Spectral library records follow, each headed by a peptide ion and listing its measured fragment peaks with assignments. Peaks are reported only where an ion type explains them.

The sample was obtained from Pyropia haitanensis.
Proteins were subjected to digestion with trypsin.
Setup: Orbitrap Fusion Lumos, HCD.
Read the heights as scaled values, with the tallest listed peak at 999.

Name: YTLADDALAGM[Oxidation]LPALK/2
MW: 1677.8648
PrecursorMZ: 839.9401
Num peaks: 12
147.1126 315 y1
237.1244 344 a2
247.1074 610 b2-18
265.1215 318 b2
360.1972 489 b3-18
428.2907 999 y4
745.4307 481 y7
816.4647 750 y8
929.5637 412 y9
1000.5740 333 y10
1230.6608 439 y12
1301.6539 433 y13
Probability: 99%

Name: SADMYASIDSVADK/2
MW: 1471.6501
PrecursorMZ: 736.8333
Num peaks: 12
129.1027 99 y1-18
131.0806 245 a2
136.0747 238 imm. Y
147.1132 109 y1
159.0756 206 b2
274.1043 999 b3
432.2417 117 y4
519.2714 180 y5
634.3167 203 y6
834.4239 386 y8
905.4585 699 y9
1068.5299 444 y10
Probability: 99%

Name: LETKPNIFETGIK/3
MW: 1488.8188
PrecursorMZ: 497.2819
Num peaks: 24
129.1016 574 y1-18
130.0855 47 y1-17
147.1122 82 y1
212.1402 42 internal-TK-18
215.1387 324 a2
230.1499 121 internal-TK
243.1331 128 b2
317.2213 39 y3
418.2675 137 y4
509.7859 201 y9^2
529.2948 31 y5-18
547.3083 84 y5
573.8327 101 y10^2
624.3566 77 y11^2
666.3480 35 b6-17
679.8718 171 y12-18^2
680.3734 179 y12-17^2
683.3763 55 b6
688.8765 78 y12^2
694.3799 248 y6
807.4638 74 y7
921.5132 76 y8
1000.5471 41 y9-18
1018.5583 999 y9
Probability: 99%

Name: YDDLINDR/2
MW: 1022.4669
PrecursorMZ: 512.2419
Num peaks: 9
136.0756 999 imm. Y
175.1195 209 y1
251.0989 178 a2
394.1289 316 b3
404.1889 275 y3
517.2753 455 y4
630.3600 255 y5
745.3900 592 y6
860.4171 588 y7
Probability: 99%